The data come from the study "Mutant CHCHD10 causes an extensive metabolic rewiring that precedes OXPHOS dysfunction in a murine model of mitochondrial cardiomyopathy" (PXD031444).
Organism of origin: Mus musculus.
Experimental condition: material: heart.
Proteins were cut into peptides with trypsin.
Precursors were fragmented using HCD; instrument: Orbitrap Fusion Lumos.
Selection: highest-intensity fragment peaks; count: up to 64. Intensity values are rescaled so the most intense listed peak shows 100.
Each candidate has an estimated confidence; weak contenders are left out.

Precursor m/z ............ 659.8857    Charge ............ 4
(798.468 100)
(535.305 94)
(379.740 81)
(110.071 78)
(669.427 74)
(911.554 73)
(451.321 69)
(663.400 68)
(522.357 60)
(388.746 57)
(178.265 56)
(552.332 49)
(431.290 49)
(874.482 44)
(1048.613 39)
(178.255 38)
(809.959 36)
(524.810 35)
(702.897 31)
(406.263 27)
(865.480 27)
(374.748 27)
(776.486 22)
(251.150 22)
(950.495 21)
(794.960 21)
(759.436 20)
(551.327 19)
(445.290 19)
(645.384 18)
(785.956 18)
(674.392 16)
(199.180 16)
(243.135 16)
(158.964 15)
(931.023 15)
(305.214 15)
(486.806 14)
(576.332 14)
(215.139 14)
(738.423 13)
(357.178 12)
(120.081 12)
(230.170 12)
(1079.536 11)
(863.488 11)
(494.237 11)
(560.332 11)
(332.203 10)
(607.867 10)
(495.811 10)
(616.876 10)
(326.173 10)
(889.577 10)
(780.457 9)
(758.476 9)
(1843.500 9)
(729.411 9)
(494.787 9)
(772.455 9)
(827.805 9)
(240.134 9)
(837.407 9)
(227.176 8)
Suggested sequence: TEK(tmtpro)LLETIDQLHLEFAK(tmtpro) (99%)
Modified residues: a TMTpro tag on K3 and a TMTpro tag on K17
Mass error: +2.1 ppm
Explained intensity: 72%
Bond coverage: 14 of 16
Protein's organism: Mus musculus
Precursor neutral mass: 2635.514 Da
Fragment assignments:
(798.468 100) (y4)
(535.305 94) (n/a)
(379.740 81) (b4-H2O++)
(110.071 78) (imm. H)
(669.427 74) (y3)
(911.554 73) (y5)
(451.321 69) (y1)
(663.400 68) (b3)
(522.357 60) (y2)
(388.746 57) (b4++)
(178.265 56) (n/a)
(552.332 49) (n/a)
(431.290 49) (n/a)
(874.482 44) (y12++)
(1048.613 39) (y6)
(178.255 38) (n/a)
(809.959 36) (y11++)
(524.810 35) (y6++)
(702.897 31) (y9++)
(406.263 27) (n/a)
(865.480 27) (y12-H2O++)
(374.748 27) (n/a)
(776.486 22) (b4)
(251.150 22) (internal LH)
(950.495 21) (n/a)
(794.960 21) (b11++)
(759.436 20) (y10++)
(551.327 19) (b7-H2O++)
(445.290 19) (b5++)
(645.384 18) (y8++)
(785.956 18) (b11-H2O++)
(674.392 16) (b9++)
(199.180 16) (internal LL-CO)
(243.135 16) (internal LE)
(158.964 15) (n/a)
(931.023 15) (y13++)
(305.214 15) (tag ion)
(486.806 14) (n/a)
(576.332 14) (n/a)
(215.139 14) (internal TI)
(738.423 13) (b10++)
(357.178 12) (internal IDQ)
(120.081 12) (imm. F)
(230.170 12) (n/a)
(1079.536 11) (n/a)
(863.488 11) (b12++)
(494.237 11) (internal DQLH)
(560.332 11) (b7++)
(332.203 10) (b3++)
(607.867 10) (b8-H2O++)
(495.811 10) (n/a)
(616.876 10) (b8++)
(326.173 10) (n/a)
(889.577 10) (b5)
(780.457 9) (y4-H2O)
(758.476 9) (b4-H2O)
(1843.500 9) (n/a)
(729.411 9) (b16+++)
(494.787 9) (n/a)
(772.455 9) (n/a)
(827.805 9) (n/a)
(240.134 9) (n/a)
(837.407 9) (n/a)
(227.176 8) (internal LL)